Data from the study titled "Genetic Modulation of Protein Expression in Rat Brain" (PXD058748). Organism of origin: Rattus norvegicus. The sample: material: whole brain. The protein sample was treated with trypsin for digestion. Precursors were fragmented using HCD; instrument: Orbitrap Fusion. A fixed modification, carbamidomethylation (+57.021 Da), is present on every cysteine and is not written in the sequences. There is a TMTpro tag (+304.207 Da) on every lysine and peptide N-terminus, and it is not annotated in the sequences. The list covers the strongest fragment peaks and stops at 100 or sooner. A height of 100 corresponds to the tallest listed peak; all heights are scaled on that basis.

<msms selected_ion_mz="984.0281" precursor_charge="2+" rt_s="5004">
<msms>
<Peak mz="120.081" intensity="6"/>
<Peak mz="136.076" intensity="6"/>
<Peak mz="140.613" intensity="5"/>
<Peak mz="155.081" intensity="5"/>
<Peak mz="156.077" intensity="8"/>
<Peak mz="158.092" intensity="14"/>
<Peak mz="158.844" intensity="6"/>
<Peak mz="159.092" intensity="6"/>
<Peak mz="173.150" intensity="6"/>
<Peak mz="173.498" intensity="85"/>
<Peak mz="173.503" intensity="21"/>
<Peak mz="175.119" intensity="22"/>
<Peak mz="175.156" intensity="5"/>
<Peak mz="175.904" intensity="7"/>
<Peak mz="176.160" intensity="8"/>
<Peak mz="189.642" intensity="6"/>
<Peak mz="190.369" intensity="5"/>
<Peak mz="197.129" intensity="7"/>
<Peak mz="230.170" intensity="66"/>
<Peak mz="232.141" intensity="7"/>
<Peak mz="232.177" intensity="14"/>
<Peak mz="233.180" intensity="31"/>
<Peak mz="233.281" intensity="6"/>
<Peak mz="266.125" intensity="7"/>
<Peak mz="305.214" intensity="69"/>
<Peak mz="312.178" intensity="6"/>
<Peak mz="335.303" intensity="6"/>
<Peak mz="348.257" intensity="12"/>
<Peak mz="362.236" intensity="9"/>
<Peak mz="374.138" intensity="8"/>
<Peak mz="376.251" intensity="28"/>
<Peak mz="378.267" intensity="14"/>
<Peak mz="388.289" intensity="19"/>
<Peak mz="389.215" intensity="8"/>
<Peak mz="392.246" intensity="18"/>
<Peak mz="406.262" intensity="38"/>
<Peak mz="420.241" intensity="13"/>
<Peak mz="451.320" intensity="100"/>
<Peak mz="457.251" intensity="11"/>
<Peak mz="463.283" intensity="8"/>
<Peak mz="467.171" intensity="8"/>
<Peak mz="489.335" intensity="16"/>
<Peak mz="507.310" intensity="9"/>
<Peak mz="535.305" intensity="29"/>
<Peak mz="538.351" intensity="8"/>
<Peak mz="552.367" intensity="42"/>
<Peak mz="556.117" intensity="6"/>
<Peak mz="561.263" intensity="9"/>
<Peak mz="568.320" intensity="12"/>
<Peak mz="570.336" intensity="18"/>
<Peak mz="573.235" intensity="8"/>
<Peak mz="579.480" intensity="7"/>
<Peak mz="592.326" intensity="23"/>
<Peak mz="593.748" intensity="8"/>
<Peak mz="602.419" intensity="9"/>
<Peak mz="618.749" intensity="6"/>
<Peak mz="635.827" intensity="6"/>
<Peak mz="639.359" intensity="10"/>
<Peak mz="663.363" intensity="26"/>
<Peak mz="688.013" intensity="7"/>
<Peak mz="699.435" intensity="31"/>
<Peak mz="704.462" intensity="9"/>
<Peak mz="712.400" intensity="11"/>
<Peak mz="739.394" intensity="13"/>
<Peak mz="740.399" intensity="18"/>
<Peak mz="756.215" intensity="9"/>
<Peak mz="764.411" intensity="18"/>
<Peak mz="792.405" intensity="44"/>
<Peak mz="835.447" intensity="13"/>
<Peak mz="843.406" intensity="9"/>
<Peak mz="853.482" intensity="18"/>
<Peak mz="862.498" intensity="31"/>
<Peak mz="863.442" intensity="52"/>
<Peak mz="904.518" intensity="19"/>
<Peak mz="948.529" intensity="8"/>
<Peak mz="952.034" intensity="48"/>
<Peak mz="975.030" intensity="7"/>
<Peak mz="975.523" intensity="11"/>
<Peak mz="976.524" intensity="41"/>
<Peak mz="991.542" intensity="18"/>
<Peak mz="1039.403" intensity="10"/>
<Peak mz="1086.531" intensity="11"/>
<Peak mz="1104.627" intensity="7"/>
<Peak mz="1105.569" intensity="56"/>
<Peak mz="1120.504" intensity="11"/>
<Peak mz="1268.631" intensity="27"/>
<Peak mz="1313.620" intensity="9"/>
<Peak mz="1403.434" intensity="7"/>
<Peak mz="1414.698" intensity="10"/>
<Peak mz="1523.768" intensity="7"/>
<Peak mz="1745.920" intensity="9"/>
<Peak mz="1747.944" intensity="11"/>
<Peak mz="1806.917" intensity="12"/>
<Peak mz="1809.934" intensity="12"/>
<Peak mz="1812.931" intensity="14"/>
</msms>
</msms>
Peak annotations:
451.320  y1 +K
552.367  y2 +T
699.435  y3 +F
862.498  y4 +Y
991.542  y5 +E
1104.627  y6 +L
406.262  b1 +T
535.305  b2 +E
663.363  b3 +Q
792.405  b4 +E
863.442  b5 +A
976.524  b6 +L
1105.569  b7 +E
1268.631  b8 +Y
378.267  a1
507.310  a2
764.411  a4
835.447  a5
948.529  a6
975.030  precursor-H2O++
975.523  precursor-NH3++
120.081  imm F
136.076  imm Y
305.214  tag ion
Top candidate: TEQEALEYFTK
How sure: very likely, 90%
Alternatives: nothing close
Mods: only the fixed ones | Chemical formula: C77[13C]14H141N15[15N]4O28 | Precursor error: -6.5 ppm | Share of listed intensity explained: 43% | Cleavages seen: 10 of 10 | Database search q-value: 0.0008